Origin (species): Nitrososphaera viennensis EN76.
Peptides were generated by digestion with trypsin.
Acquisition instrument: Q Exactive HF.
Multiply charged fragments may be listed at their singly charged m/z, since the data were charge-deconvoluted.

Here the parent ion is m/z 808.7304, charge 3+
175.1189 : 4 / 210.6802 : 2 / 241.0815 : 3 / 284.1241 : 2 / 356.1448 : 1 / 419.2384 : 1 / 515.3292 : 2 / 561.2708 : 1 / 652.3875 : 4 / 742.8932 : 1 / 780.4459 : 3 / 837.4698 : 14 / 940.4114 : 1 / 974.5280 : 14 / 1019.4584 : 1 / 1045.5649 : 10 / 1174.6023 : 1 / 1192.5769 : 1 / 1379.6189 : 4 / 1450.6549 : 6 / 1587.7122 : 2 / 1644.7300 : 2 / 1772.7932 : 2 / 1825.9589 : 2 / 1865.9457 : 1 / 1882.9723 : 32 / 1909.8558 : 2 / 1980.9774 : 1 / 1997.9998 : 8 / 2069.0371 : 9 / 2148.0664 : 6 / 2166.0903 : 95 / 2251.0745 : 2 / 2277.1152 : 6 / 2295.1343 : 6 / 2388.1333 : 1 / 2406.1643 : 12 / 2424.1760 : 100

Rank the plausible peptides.
[Acetyl]-SEPADGGQRPAAAEAHGQHQLVR
Confidence: confident

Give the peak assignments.
175.1189  y1
241.0815  b2-H2O
284.1241  int. PAD
356.1448  b3
419.2384  y7^2
515.3292  y4
652.3875  y5
742.8932  y14^2
780.4459  y6
837.4698  y7
940.4114  b9
974.5280  y8
1019.4584  b20^2
1045.5649  y9
1174.6023  y10
1379.6189  b14
1450.6549  b15
1587.7122  b16
1644.7300  b17
1772.7932  b18
1825.9589  y17
1865.9457  y18-NH3
1882.9723  y18
1909.8558  b19
1980.9774  y19-NH3
1997.9998  y19
2069.0371  y20
2148.0664  y21-H2O
2166.0903  y21
2277.1152  y22-H2O
2295.1343  y22
2424.1760  parent